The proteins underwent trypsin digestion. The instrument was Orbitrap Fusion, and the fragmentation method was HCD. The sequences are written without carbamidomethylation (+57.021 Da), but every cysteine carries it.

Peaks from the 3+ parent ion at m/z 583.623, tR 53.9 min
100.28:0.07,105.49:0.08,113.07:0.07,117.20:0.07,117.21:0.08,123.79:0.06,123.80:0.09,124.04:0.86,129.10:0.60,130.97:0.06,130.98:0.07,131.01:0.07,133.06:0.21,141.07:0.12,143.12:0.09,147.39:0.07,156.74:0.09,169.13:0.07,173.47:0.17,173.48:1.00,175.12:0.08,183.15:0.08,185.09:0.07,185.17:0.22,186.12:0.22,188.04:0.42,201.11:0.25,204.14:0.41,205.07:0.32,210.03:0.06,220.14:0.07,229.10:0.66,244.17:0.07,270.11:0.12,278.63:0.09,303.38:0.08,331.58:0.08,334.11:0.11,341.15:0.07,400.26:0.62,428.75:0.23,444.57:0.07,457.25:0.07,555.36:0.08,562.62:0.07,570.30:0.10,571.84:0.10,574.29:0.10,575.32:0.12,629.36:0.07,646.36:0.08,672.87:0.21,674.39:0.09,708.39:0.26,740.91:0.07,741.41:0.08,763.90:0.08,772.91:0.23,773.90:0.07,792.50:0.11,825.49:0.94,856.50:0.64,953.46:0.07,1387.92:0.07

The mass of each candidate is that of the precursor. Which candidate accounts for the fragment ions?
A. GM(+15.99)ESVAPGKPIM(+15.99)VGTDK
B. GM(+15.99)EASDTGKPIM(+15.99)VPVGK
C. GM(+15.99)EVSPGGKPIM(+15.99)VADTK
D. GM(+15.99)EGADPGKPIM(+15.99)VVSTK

Selected: B, GM(+15.99)EASDTGKPIM(+15.99)VPVGK.

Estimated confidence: 0.99
Interpreted peaks:
204.14	y2
400.26	y4
646.36	y6
856.50	y8
428.75	y8++
571.84	y11++
672.87	y13++
708.39	y14++
772.91	y15++
205.07	b2
334.11	b3
129.10	y1-H2O
186.12	y2-H2O
792.50	y8-CH4SO
740.91	y15-CH4SO++
763.90	y15-H2O++
141.07	b2-CH4SO
270.11	b3-CH4SO
341.15	b4-CH4SO
457.25	internal PIM(+15.99)V
741.41	y15-CH4SO++ iso1